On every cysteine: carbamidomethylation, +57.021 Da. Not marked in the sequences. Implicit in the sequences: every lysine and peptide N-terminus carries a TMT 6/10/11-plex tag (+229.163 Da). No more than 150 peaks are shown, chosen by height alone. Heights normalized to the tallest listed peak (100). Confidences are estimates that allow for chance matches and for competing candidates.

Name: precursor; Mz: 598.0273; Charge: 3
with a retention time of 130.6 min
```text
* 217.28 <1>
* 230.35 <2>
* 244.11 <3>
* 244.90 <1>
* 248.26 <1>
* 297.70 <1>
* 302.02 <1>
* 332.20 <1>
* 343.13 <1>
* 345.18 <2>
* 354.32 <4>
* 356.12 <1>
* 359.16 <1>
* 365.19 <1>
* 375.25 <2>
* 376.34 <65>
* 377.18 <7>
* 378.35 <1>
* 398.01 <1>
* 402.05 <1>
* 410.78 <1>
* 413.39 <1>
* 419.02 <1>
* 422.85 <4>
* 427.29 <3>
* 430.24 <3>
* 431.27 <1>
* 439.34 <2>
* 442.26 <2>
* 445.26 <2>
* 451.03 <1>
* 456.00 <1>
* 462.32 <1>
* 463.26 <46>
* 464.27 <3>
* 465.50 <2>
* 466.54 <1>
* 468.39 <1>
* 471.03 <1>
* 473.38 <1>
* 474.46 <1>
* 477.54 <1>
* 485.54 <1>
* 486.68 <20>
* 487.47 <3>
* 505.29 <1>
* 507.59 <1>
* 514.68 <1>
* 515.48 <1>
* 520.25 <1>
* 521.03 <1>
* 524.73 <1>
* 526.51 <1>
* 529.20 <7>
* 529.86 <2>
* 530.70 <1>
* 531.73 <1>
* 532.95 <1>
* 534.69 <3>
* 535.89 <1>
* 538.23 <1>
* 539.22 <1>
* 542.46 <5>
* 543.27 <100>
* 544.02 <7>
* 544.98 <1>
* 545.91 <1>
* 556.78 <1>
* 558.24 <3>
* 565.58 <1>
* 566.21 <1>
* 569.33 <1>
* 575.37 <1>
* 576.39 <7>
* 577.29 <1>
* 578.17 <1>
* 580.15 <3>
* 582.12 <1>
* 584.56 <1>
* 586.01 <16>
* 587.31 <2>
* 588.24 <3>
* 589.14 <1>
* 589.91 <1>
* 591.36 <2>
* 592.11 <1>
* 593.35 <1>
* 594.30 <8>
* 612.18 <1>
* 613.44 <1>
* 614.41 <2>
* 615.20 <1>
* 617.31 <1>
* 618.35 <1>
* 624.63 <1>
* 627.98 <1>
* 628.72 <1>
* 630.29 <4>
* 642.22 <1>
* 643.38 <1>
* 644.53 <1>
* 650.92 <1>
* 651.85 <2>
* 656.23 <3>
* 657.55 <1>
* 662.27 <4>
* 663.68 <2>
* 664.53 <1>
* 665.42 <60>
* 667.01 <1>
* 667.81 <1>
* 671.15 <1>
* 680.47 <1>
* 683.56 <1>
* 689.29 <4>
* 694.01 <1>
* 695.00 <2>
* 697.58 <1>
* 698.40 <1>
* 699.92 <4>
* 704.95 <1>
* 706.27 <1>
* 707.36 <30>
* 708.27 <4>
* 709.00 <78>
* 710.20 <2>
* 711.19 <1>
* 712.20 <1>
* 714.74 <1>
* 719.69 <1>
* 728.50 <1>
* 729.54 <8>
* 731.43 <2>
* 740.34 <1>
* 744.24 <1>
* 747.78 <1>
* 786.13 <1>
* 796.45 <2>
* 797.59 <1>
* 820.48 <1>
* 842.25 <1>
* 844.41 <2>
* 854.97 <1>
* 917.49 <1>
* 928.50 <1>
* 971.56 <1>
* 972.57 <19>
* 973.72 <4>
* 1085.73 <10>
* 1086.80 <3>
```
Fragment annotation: 354.32 (y4++), 376.34 (y1+), 377.18 (y1+ isotope), 422.85 (b6++), 430.24 (b2+), 431.27 (b2+ isotope), 445.26 (y2-H2O+), 463.26 (y2+), 464.27 (y2+ isotope), 486.68 (b7++), 543.27 (b3+ or b8++), 576.39 (y3-H2O+), 577.29 (y3-H2O+ isotope), 594.30 (y3+), 630.29 (b4+), 665.42 (b10++), 689.29 (y4-H2O+), 699.92 (b11-H2O++), 707.36 (y4+), 708.27 (y4+ isotope), 709.00 (b11++), 729.54 (b5+), 972.57 (b7+), 973.72 (b7+ isotope), 1085.73 (b8+), 1086.80 (b8+ isotope)
Sequence: TVLSVDQIIMSK
Estimated confidence: 0.99
Modifications: only the fixed ones
Calculated mass: 1791.0582 Da
Matched intensity: 74%
Cleavages seen: 9 of 11
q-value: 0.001
From protein: CCT-theta (PAPYR_2880, A0ABQ8UNA1)
Residues: 506-517
Taxon: Paratrimastix pyriformis
Precursor neutral mass: 1791.060 Da
Stretches of unproven order: T1-V2, L3-S4

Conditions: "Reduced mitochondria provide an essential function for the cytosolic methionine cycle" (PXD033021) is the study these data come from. Sample source (organism): Paratrimastix pyriformis. Sample details: material: cells; tmt channels: differential centrifugation subcellular fractions (LOPIT). Digestion of the proteins employed trypsin. The peptide ions were fragmented by CID; the mass spectrometer was Orbitrap Fusion. The fragment scans are low resolution (about ±0.5 m/z).